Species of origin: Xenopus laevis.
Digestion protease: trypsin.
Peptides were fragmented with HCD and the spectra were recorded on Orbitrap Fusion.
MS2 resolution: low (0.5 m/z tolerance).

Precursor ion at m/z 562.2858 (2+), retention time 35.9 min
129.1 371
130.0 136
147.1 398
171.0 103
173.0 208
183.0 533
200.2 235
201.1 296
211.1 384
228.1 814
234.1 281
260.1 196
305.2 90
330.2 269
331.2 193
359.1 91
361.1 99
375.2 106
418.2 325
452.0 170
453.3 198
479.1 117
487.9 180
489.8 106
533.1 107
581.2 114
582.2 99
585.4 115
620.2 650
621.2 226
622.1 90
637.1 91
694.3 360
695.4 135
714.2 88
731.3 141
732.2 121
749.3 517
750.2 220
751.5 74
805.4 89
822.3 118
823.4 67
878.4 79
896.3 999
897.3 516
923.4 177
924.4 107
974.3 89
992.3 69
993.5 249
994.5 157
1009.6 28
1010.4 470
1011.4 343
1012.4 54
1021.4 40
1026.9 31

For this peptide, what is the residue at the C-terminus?
Residue: lysine (K).

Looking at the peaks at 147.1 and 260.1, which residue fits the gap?
With a residue mass of 113.1, leucine or isoleucine (L/I) matches the gap of 113.0.

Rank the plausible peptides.
LNFESDSALK
Assignment confidence: high

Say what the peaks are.
896.3: y8; 228.1: b2; 620.2: y6; 749.3: y7; 897.3: y8 13C; 1010.4: y9; 147.1: y1; 211.1: b2-NH3; 129.1: y1-H2O; 1011.4: y9 13C; 418.2: y4; 200.2: a2; 621.2: y6 13C; 750.2: y7 13C; 260.1: y2; 331.2: y3; 731.3: y7-H2O; 533.1: y5; 375.2: b3 or y7^2; 878.4: y8-H2O; 992.3: y9-H2O

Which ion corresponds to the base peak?
The peak at m/z 896.3 is assigned to y8, which represents the last 8 residues (FESDSALK), charge 1+.

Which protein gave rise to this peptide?
Ubiquitin carboxyl-terminal hydrolase (uchl3.L, Q5XHE2), residues 111 to 120.